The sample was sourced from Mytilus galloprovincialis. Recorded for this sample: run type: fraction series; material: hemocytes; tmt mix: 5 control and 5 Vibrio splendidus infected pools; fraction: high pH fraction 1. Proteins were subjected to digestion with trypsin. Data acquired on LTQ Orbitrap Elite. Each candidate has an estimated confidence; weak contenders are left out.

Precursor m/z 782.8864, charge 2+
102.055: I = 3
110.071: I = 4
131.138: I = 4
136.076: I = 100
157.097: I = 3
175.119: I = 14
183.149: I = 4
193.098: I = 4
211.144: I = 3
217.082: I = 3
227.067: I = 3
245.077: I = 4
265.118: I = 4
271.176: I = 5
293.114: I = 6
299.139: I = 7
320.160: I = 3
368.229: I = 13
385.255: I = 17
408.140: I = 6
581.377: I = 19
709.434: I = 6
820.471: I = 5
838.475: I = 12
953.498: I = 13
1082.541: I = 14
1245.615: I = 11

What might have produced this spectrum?
VGYYEDEQPVPLR, secure, 99%

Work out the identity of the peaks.
102.055 E immonium | 136.076 Y immonium | 157.097 b2 | 175.119 y1 | 183.149 internal PL-CO | 211.144 internal PL | 217.082 internal ED-CO | 227.067 internal ED-H2O | 245.077 internal ED | 265.118 internal YE-CO | 271.176 y2-NH3 | 293.114 internal YE | 320.160 b3 | 368.229 y3-NH3 | 385.255 y3 | 408.140 internal YED | 581.377 y5 | 709.434 y6 | 820.471 y7-H2O | 838.475 y7 | 953.498 y8 | 1082.541 y9 | 1245.615 y10